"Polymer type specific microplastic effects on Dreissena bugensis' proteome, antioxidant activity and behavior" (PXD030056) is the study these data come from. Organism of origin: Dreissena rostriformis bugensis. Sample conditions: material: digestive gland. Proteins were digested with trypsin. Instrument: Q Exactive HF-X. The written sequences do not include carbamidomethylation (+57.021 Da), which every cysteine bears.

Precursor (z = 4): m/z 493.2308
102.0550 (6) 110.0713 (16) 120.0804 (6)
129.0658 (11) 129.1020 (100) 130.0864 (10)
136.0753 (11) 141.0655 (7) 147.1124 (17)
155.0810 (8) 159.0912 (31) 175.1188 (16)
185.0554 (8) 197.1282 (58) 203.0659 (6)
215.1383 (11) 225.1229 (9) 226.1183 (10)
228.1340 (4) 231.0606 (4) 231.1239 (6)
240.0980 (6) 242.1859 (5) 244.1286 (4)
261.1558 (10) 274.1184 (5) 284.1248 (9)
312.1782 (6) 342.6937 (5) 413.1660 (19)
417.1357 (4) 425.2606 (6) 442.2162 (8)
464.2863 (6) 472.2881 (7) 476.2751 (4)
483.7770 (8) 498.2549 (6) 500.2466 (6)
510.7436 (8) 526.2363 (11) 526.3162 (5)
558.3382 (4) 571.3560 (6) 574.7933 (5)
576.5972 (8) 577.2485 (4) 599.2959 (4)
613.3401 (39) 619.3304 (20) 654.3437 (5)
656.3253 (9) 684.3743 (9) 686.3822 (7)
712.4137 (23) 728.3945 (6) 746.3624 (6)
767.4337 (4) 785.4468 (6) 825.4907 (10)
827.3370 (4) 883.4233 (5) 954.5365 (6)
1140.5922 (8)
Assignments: 129.1020: y1-H2O | 159.0912: Imm-W | 147.1124: y1 | 110.0713: Imm-H | 136.0753: Imm-Y | 215.1383: a2 | 130.0864: y1-NH3 | 261.1558: y2 | 656.3253: y10^2 | 225.1229: b2-H2O | 576.5972: y13^3 | 442.2162: y7^2 | 510.7436: y8^2 | 102.0550: a1 | 746.3624: y6 | 883.4233: y7 | 574.7933: y9^2 | 244.1286: y2-NH3
Top hit: ELDDWYKHHDEQLNK [99%]
Mods: none
Formula: C87H124N24O29
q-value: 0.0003
Source protein: Clathrin light chain (DPMN_021210, A0A9D4NMH8)
Location: 142-156
Neutral mass: 1968.894 Da
Residues whose order the peaks leave open: E1-L2, D3-W5, D10-L13
Probable co-eluting peptide: LKPGEEIVSTLHR/3 at m/z 493.61, with 175.1188: y1 | 242.1859: b2 | 312.1782: y2 | 425.2606: y3 | 613.3401: y5 | 654.3437: b6 | 712.4137: y6 | 767.4337: b7 | 825.4907: y7 | 954.5365: y8 | 1140.5922: y10